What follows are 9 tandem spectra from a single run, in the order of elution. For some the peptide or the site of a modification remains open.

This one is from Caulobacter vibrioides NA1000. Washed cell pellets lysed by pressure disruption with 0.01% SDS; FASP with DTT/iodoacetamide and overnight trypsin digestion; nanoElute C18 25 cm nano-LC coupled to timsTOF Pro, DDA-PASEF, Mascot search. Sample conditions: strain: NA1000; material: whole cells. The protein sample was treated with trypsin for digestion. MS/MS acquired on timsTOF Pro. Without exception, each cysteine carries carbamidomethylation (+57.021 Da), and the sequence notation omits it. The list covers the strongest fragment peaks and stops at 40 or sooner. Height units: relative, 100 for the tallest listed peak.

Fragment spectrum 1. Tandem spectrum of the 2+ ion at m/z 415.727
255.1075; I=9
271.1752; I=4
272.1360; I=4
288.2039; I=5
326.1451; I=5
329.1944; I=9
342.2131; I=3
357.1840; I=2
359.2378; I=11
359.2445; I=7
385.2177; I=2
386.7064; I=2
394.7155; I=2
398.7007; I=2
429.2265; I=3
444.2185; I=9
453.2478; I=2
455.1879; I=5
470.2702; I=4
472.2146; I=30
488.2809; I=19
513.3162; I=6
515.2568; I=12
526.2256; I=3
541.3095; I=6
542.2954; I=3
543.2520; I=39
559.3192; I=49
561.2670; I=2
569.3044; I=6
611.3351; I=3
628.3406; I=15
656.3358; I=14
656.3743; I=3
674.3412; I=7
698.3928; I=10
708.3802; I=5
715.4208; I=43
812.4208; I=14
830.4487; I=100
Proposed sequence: DRAEALR 0.99
Molecular formula: C33H59N13O12
Interpreted peaks: 288.20 is y2; 359.24 is y3; 488.28 is y4; 559.32 is y5; 715.42 is y6; 272.14 is b2; 472.21 is b4; 543.25 is b5; 656.34 is b6; 271.18 is y2-17; 342.21 is y3-17; 470.27 is y4-18; 541.31 is y5-18; 542.30 is y5-17; 698.39 is y6-17; 255.11 is b2-17; 326.15 is b3-17; 455.19 is b4-17; 526.23 is b5-17; 444.22 is a4; 515.26 is a5; 628.34 is a6; 830.45 is prec

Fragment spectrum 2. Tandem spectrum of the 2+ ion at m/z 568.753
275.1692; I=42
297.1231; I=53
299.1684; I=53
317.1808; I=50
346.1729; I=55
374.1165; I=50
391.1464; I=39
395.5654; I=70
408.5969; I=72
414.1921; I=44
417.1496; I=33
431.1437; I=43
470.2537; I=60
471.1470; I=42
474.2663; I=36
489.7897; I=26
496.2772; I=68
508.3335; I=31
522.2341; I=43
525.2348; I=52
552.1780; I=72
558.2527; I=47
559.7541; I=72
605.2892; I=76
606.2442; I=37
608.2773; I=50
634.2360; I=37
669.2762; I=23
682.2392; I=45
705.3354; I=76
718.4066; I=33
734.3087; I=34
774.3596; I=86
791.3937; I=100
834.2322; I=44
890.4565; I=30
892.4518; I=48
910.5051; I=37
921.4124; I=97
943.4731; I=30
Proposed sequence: SQTDCAAVER 0.90
Molecular formula: C43H73N15O19S
Interpreted peaks: 474.27 is y4; 705.34 is y6; 921.41 is y8; 525.23 is y9^2+; 559.75 is prec-18^2+

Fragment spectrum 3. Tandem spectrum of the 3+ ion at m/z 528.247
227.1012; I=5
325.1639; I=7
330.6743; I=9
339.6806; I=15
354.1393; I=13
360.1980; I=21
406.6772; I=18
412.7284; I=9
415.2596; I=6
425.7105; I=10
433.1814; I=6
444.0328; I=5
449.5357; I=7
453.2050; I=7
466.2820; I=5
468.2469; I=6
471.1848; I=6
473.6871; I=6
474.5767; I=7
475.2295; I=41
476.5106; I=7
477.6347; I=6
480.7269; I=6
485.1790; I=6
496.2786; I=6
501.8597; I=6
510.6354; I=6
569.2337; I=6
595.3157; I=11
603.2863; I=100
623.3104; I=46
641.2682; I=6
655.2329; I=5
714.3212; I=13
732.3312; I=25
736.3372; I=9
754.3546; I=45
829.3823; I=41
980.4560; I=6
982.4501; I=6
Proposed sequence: GIVHSEMPEQDQGR 0.90
Molecular formula: C64H103N21O24S
Interpreted peaks: 360.20 is y3; 475.23 is y4; 603.29 is y5; 732.33 is y6; 829.38 is y7; 623.31 is b6; 754.35 is b7; 980.46 is b9; 714.32 is y6-18; 406.68 is y7-17^2+; 736.34 is b7-18; 227.10 is internal PE; 354.14 is internal HSE; 485.18 is internal HSEM

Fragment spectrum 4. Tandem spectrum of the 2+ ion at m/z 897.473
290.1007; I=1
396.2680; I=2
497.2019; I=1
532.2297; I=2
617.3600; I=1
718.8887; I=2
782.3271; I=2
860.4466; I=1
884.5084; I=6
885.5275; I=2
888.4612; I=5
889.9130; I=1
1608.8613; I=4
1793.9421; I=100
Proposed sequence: GQTASSSYKPAVLSNGVK 0.90
Molecular formula: C77H128N22O27
Interpreted peaks: 617.36 is y6; 884.51 is y9; 718.89 is y14^2+; 1608.86 is y16; 532.23 is b6; 782.33 is b8; 860.45 is y17-17^2+; 888.46 is prec-18^2+; 1793.94 is prec

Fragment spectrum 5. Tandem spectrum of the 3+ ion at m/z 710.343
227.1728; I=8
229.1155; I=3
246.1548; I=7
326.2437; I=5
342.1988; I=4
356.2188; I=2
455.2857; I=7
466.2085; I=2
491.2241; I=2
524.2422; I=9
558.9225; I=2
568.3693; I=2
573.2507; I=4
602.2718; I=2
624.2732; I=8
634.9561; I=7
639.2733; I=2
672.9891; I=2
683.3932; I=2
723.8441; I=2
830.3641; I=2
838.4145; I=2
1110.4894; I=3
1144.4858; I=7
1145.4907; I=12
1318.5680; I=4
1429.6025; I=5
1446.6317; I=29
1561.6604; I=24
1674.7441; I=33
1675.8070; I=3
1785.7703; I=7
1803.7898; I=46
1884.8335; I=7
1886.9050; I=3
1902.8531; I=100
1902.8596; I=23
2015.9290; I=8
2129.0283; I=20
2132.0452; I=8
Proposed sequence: LIVELDGAAHEGREDYDAR 0.99
Molecular formula: C90H141N27O33
Interpreted peaks: 246.15 is y2; 524.24 is y4; 639.27 is y5; 491.22 is y8^2+; 1110.49 is y9; 624.27 is y10^2+; 1318.57 is y11; 1446.63 is y13; 1561.66 is y14; 1674.74 is y15; 1803.79 is y16; 1902.86 is y17; 634.96 is y17^3+; 2015.93 is y18; 227.17 is b2; 326.24 is b3; 455.29 is b4; 568.37 is b5; 683.39 is b6; 1429.60 is y13-17; 1785.77 is y16-18; 1884.83 is y17-18; 2129.03 is prec; 342.20 is internal IVE

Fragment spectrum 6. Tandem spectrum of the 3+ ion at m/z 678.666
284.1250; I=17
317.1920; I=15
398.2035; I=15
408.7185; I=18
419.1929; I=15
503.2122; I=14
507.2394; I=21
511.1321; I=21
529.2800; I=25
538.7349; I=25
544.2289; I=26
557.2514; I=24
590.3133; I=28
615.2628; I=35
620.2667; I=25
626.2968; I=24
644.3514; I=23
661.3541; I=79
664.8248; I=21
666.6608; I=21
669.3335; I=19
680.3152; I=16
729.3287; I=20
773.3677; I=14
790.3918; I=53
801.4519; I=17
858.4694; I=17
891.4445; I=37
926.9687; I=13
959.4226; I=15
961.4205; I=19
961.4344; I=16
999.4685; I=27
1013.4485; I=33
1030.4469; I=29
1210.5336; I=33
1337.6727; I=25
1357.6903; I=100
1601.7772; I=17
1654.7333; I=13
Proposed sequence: ETGKPMWEALTEADSVAAK 0.90
Molecular formula: C88H140N22O31S
Interpreted peaks: 590.31 is y6; 661.35 is y7; 790.39 is y8; 891.44 is y9; 959.42 is b8; 1030.45 is b9; 773.37 is y8-17; 529.28 is y11-18^2+; 1601.78 is y15-17; 398.20 is b4-18; 626.30 is b6-18; 1013.45 is b9-17

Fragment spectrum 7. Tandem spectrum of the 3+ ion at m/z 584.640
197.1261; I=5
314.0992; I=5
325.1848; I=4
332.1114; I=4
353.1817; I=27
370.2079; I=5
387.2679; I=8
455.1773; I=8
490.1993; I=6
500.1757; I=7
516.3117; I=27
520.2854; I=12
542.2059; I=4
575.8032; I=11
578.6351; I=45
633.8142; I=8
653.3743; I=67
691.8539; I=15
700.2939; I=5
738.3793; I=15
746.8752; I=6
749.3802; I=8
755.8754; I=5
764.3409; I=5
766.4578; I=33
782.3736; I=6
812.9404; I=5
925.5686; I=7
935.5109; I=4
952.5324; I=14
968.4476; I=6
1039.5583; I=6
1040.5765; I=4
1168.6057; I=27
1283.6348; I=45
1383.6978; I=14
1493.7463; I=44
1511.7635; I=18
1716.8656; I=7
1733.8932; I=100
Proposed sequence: QLQVDESWIHEIVR 0.99
Molecular formula: C78H122N22O24
Interpreted peaks: 387.27 is y3; 516.31 is y4; 653.37 is y5; 766.46 is y6; 952.53 is y7; 1039.56 is y8; 520.29 is y8^2+; 1168.61 is y9; 1283.63 is y10; 691.85 is y11^2+; 755.88 is y12^2+; 370.21 is b3; 935.51 is y7-17; 575.80 is y9-18^2+; 633.81 is y10-17^2+; 1493.75 is y12-17; 746.88 is y12-18^2+; 353.18 is b3-17; 782.37 is b7-18; 968.45 is b8-18; 578.64 is prec-18^3+

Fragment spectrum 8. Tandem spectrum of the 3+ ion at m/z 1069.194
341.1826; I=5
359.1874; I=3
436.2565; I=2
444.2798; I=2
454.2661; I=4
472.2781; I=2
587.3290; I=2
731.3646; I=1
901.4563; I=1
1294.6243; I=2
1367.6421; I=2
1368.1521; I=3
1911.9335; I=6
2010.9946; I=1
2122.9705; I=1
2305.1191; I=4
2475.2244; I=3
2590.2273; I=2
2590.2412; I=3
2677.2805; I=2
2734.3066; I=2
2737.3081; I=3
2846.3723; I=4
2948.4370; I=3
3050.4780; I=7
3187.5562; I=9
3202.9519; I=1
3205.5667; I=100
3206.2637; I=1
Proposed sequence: GVTTIGSDGLYMVGSHVAHDCTVGDFVVLAK 0.90
Molecular formula: C140H221N37O45S2
Interpreted peaks: 1911.93 is y18; 2010.99 is y19; 2305.12 is y21; 2475.22 is y23; 2590.24 is y24; 2677.28 is y25; 2734.31 is y26; 1367.64 is y26^2+; 2948.44 is y28; 359.19 is b4; 472.28 is b5; 731.36 is b8; 901.46 is b10; 1294.62 is b13; 341.18 is b4-18; 454.27 is b5-18; 444.28 is a5; 3205.57 is prec; 1368.15 is y26^2+ M+1

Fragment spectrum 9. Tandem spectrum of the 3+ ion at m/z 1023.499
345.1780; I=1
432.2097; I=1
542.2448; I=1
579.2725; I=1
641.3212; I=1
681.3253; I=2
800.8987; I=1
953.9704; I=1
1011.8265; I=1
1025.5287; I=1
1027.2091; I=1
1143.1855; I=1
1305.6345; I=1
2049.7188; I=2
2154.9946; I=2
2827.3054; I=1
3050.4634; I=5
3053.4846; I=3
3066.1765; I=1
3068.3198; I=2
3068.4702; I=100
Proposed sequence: ETVETVAALEKYEHGFTTDIDQEFAPK 0.60; else anything else 0.40
Interpreted peaks: 2154.99 is y18; 1305.63 is y23^2+; 800.90 is b14^2+; 542.24 is b5-18; 641.32 is b6-18; 1025.53 is b10-18; 3068.47 is prec